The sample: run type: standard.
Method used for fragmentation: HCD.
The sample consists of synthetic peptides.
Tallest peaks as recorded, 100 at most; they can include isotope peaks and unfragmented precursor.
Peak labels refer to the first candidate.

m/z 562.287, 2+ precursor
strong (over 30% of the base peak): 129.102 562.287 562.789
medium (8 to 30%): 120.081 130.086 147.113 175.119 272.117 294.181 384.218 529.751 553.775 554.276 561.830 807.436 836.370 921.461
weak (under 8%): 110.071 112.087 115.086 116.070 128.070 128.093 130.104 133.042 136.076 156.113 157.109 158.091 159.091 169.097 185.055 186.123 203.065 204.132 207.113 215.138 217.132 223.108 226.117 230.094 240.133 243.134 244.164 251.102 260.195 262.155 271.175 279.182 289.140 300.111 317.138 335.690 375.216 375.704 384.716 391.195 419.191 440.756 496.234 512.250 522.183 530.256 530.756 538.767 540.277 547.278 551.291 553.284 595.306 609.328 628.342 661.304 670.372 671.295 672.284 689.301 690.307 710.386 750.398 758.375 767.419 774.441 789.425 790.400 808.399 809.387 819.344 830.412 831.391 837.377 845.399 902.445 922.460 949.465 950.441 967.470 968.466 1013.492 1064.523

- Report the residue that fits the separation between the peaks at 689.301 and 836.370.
  Delta = 147.069; match: phenylalanine (F) (residue mass 147.068).

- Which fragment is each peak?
  y1 +R (175.12), y5 (609.33), y6 +T (710.39), y7 +P (807.44), y8 +C[Carbamidomethyl] (967.47), b2 +RC[Carbamidomethyl] (317.14), b6 (689.30), b7 +F (836.37), b8 +L (949.47), y1-H2O (157.11), y1-NH3 (158.09), y2-NH3 (271.18), y7-H2O (789.43), y7-NH3 (790.40), y8-NH3 (950.44), b2-NH3 (300.11), b6-H2O (671.30), b6-NH3 (672.28), b7-NH3 (819.34), a2 (289.14), a6 (661.30), a8 (921.46), parent-H2O(2+) (553.28), parent-NH3(2+) (553.78), parent(2+) (562.29), imm R-NH3 (112.09), imm F (120.08), imm C(cam) (133.04), parent-NH3(2+)+i (554.28), parent(2+)+i (562.79), b6+i (690.31), b7+i (837.38), a8+i (922.46), y8+i (968.47)

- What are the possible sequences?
  RC[Carbamidomethyl]PTSSFLR (firm, 99%)

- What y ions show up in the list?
  y1, y5, y6, y7 and y8.

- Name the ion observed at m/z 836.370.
  m/z 836.370 is due to b7, that is, the first 7 residues (RCPTSSF), charge 1+.